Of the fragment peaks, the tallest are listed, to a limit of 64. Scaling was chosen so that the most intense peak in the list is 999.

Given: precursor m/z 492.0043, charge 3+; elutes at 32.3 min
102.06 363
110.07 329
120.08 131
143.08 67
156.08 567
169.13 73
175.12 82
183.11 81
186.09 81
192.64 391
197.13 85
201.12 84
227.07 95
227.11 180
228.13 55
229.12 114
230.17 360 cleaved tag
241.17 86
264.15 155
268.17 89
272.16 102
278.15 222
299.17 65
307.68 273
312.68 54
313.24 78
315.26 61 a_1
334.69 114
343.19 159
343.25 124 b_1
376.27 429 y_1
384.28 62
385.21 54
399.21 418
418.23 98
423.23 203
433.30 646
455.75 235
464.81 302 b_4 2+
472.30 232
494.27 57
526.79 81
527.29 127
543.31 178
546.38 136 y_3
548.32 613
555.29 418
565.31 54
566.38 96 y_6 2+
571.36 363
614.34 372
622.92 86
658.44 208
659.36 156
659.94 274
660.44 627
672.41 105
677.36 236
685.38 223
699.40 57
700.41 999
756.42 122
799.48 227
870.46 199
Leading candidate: [TMT6plex]-LLK[TMT6plex]DAVK[TMT6plex]
Chance of being right: 0.65
Other candidates: [TMT6plex]-ILDAVK[TMT6plex]K[TMT6plex] (prob. 0.10)
The evidence is split between these peptides.
Precursor neutral mass: 1472.991 Da

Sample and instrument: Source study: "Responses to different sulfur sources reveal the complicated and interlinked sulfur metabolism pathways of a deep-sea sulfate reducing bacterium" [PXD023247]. The sample was obtained from Oceanidesulfovibrio marinus. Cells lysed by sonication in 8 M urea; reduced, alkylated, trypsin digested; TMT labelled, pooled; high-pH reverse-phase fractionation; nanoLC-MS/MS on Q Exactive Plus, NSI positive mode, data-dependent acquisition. Sample details: run type: fraction series; strain: CS1; material: cells. Digestion protease: trypsin. The spectra come from Q Exactive Plus, and fragmentation was by HCD.